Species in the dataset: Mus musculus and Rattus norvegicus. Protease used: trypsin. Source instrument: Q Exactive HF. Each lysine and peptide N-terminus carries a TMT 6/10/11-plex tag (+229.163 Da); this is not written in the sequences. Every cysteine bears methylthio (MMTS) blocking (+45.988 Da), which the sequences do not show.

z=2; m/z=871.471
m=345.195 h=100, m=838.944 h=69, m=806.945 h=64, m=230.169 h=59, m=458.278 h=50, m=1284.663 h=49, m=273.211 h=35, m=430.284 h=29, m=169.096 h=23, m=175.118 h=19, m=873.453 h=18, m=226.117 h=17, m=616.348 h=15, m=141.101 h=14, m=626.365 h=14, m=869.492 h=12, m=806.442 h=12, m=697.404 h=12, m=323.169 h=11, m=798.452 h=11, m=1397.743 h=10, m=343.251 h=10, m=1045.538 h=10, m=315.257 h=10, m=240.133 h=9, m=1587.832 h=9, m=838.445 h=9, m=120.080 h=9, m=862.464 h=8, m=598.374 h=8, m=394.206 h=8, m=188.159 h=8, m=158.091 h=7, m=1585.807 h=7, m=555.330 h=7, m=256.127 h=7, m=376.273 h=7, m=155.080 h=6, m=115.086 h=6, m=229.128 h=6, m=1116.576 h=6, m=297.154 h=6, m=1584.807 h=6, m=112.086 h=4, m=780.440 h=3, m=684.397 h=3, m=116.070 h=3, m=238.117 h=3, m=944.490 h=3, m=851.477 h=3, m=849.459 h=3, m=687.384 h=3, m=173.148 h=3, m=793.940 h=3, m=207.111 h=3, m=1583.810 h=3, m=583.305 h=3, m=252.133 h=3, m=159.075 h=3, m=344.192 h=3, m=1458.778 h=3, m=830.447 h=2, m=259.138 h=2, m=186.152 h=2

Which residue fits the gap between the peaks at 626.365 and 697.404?
Observed difference: 71.039. Matching residue: alanine (A). Residue mass: 71.037.

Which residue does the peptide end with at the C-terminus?
Arginine (R).

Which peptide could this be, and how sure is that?
DLPAATAPAGPASFAR
Est. probability: 0.99

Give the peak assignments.
112.086 (imm R-NH3), 120.080 (imm F), 141.101 (int. PA-CO), 155.080 (int. GP), 158.091 (y1-NH3), 159.075 (int. AS), 169.096 (int. PA), 175.118 (y1), 226.117 (int. PAG), 229.128 (y2-NH3), 230.169 (intact tag), 238.117 (int. PAS-H2O), 240.133 (int. PAA), 256.127 (int. PAS), 297.154 (int. APAG), 323.169 (int. PAGP), 345.195 (b1), 394.206 (int. PAGPA), 430.284 (a2), 458.278 (b2), 555.330 (b3), 598.374 (a4), 626.365 (b4), 697.404 (b5), 780.440 (b6-H2O), 798.452 (b6), 851.477 (b7-H2O), 862.464 (prec-H2O 2+), 869.492 (b7), 873.453 (y9), 944.490 (y10), 1045.538 (y11), 1116.576 (y12), 1284.663 (y14), 1397.743 (y15)

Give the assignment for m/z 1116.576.
For m/z 1116.576, the assignment is y12: the last 12 residues (ATAPAGPASFAR), charge 1+.

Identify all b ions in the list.
b1, b2, b3, b4, b5, b6 and b7.

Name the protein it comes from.
6-phosphogluconolactonase (Pgls, P85971, Rattus norvegicus), residues 57 to 72; number of other genes with the same peptide: 1.

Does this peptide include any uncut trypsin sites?
None were missed.